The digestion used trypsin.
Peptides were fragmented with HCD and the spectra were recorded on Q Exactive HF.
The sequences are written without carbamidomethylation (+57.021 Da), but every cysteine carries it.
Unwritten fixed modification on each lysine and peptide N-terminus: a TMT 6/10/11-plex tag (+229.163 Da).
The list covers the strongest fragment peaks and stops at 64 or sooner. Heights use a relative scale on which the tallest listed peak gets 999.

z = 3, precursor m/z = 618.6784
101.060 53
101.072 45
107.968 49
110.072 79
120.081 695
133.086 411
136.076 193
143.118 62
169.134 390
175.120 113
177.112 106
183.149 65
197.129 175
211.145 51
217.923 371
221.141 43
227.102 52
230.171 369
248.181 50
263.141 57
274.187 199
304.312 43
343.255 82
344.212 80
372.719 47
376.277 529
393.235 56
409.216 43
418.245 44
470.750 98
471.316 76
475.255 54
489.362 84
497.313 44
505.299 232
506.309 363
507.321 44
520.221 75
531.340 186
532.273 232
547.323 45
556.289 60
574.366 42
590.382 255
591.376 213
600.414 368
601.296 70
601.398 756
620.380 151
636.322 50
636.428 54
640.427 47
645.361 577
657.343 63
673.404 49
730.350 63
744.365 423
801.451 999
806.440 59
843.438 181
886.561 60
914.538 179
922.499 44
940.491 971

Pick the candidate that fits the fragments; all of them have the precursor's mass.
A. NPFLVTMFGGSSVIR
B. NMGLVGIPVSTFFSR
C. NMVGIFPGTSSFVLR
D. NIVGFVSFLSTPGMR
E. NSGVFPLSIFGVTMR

Answer: B, NMGLVGIPVSTFFSR. Matched b and y fragment ions: 2 for A, 14 for B, 3 for C, 2 for D and 2 for E.

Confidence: firm
Matched peaks:
- imm(F), 120.08
- internal PV-CO, 169.13
- y1, 175.12
- internal IP-CO, 183.15
- internal PV, 197.13
- internal IP, 211.15
- cleaved tag, 230.17
- b1, 344.21
- y3, 409.22
- y8²⁺, 470.75
- b2, 475.26
- b3, 532.27
- y4, 556.29
- b4, 645.36
- y5, 657.34
- y6, 744.37
- b6, 801.45
- y7, 843.44
- b7, 914.54
- y8, 940.49